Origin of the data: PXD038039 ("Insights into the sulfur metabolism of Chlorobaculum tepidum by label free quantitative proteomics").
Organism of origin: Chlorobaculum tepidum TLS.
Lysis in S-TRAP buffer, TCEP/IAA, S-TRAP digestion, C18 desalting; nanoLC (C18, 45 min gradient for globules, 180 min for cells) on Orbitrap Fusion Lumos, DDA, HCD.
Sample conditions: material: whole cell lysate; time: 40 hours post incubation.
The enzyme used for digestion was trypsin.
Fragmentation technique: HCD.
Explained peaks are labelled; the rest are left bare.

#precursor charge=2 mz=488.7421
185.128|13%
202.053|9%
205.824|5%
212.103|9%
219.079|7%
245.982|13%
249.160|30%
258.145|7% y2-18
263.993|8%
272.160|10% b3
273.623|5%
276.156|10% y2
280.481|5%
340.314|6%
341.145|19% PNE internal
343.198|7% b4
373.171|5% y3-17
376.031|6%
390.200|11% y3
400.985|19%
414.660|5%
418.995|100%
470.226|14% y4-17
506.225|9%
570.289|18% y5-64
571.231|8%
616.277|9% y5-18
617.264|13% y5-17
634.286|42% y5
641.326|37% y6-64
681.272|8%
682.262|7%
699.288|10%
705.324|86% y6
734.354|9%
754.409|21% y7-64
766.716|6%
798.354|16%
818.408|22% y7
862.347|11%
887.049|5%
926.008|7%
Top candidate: SAIAM[Oxidation]PNEK (prob. 0.99)
Modified residues: oxidation on M5 | Monoisotopic mass: 975.4695 Da | Matched intensity: 50% | Backbone bonds with an ion: 5 of 8 | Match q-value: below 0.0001 | From protein: Rubredoxin:oxygen oxidoreductase, putative (CT2285, Q8KA83) | Protein positions: 245-253 | Taxon: Chlorobaculum tepidum | Precursor neutral mass: 975.470 Da | Order not shown by the fragments: S1-A2, M5-P6, E8-K9